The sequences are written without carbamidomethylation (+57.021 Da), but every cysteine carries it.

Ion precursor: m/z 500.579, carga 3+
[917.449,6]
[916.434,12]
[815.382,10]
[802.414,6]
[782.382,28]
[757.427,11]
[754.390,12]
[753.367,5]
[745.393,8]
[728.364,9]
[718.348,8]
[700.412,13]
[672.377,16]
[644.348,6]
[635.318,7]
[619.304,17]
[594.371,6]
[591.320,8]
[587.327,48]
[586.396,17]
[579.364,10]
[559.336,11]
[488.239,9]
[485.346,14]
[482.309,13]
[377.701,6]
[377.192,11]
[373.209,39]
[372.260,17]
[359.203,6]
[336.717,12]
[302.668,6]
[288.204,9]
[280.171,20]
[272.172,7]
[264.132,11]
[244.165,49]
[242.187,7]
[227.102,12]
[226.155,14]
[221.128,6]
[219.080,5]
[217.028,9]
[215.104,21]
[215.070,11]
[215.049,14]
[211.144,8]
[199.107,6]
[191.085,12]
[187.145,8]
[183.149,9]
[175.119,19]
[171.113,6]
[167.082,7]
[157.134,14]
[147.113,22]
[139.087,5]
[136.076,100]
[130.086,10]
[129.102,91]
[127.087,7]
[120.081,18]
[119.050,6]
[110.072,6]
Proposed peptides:
  LREGYYVMDPEK - 0.90
Elemental formula: C67H102N16O21S; Calculated mass: 1498.7126 Da; Cleavages seen: 4 of 11; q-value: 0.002; Measured neutral mass: 1498.715 Da; Order not shown by the fragments: L1-Y6, V7-M8, P10-E11
Peak annotations:
[917.449,6] = ?
[916.434,12] = ?
[815.382,10] = ?
[802.414,6] = ?
[782.382,28] = b6
[757.427,11] = ?
[754.390,12] = a6
[753.367,5] = ?
[745.393,8] = ?
[728.364,9] = ?
[718.348,8] = y6
[700.412,13] = ?
[672.377,16] = ?
[644.348,6] = ?
[635.318,7] = ?
[619.304,17] = ?
[594.371,6] = ?
[591.320,8] = ?
[587.327,48] = ?
[586.396,17] = ?
[579.364,10] = ?
[559.336,11] = ?
[488.239,9] = y4
[485.346,14] = ?
[482.309,13] = ?
[377.701,6] = ?
[377.192,11] = ?
[373.209,39] = y3
[372.260,17] = ?
[359.203,6] = ?
[336.717,12] = ?
[302.668,6] = ?
[288.204,9] = ?
[280.171,20] = ?
[272.172,7] = ?
[264.132,11] = ?
[244.165,49] = ?
[242.187,7] = ?
[227.102,12] = ?
[226.155,14] = ?
[221.128,6] = ?
[219.080,5] = ?
[217.028,9] = ?
[215.104,21] = ?
[215.070,11] = ?
[215.049,14] = ?
[211.144,8] = ?
[199.107,6] = ?
[191.085,12] = ?
[187.145,8] = ?
[183.149,9] = ?
[175.119,19] = ?
[171.113,6] = ?
[167.082,7] = ?
[157.134,14] = ?
[147.113,22] = y1
[139.087,5] = ?
[136.076,100] = Imm-Y
[130.086,10] = y1-NH3
[129.102,91] = y1-H2O
[127.087,7] = b2-NH3^2
[120.081,18] = ?
[119.050,6] = ?
[110.072,6] = ?

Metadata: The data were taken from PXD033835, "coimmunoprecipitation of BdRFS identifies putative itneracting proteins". Species: Brachypodium distachyon. The sample: material: leaf; health: healthy; extract: co-immunoprecipitation eluate, in-gel trypsin digest. Proteins were cut into peptides with trypsin. Acquired on Q Exactive HF with HCD.